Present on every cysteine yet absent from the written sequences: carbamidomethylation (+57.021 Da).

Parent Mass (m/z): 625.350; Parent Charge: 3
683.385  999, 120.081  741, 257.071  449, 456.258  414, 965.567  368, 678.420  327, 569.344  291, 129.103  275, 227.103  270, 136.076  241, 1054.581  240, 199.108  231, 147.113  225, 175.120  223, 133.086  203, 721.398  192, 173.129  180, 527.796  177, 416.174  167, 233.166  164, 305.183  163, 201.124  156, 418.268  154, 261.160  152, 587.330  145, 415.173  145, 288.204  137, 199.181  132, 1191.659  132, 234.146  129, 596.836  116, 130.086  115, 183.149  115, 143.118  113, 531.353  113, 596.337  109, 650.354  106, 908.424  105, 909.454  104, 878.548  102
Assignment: (+42.01)-TLAQLNPESSLFIIASK [good]
Elemental formula: C85H140N20O27
Monoisotopic mass: 1873.0197 Da
Explained intensity: 47%
Bonds covered: 9 of 16
From protein: Glucose-6-phosphate isomerase (GPI, P06744)
Residues: 195-211
Precursor neutral mass: 1873.028 Da
Order not shown by the fragments: T1-N6, P7-E8, S10-L11
Peak labels: 120.081 = imm F, 965.567 = y9, 678.420 = y6, 129.103 = y1-H2O, 227.103 = int. PE, 199.108 = int. PE-CO, 147.113 = y1, 233.166 = int. LF-CO, 305.183 = y3, 201.124 = y4-NH3++, 418.268 = y4, 261.160 = int. LF, 587.330 = y11-H2O++, 1191.659 = y11, 234.146 = y2, 596.836 = y11++ isotope, 130.086 = y1-NH3, 531.353 = y5, 596.337 = y11++, 878.548 = y8

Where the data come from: This sample is of Homo sapiens origin. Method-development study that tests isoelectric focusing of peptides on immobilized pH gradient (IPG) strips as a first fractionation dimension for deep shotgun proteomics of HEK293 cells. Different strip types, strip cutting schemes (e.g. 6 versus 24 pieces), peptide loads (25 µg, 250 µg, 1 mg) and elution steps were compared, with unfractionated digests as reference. Sample details: run type: fraction series; strain: HEK293; material: cells; dose: 250 µg peptide; fraction: 06. The digesting enzyme was trypsin. Tandem mass spectra were obtained by HCD.